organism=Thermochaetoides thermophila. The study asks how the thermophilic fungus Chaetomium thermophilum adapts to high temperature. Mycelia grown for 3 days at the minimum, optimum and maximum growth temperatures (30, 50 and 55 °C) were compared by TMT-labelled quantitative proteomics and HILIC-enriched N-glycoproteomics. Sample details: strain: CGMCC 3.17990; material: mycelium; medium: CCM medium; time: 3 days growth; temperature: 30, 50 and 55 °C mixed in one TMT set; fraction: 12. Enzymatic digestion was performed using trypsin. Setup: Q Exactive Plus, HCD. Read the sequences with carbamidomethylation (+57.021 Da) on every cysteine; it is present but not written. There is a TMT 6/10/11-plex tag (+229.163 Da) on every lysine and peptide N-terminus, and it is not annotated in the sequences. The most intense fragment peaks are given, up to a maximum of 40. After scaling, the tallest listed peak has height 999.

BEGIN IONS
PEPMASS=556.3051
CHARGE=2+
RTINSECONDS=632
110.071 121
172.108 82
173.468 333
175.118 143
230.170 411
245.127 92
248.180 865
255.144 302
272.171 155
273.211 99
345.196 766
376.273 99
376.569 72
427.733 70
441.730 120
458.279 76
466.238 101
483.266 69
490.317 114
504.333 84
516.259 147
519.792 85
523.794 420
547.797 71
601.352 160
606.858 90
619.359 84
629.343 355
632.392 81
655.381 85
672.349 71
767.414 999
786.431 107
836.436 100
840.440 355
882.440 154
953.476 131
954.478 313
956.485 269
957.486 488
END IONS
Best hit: N(deam)GNLPNPR (99%)
Mods: deamidation on N1
Chemical formula: C44[13C]4H79N14[15N]O15
Monoisotopic mass: 1110.5985 Da
Matched intensity: 46%
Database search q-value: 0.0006
From protein: K Homology domain-containing protein (CTHT_0000680, G0RYV2)
Position in protein: 367-374
Observed mass: 1110.596 Da
Fragment ions:
175.118,y1
230.170,cleaved tag
255.144,y2-NH3
272.171,y2
345.196,b1
466.238,y4-NH3
483.266,y4
516.259,b3
547.797,precursor-NH3++
601.352,a4
629.343,b4
767.414,y7
840.440,b6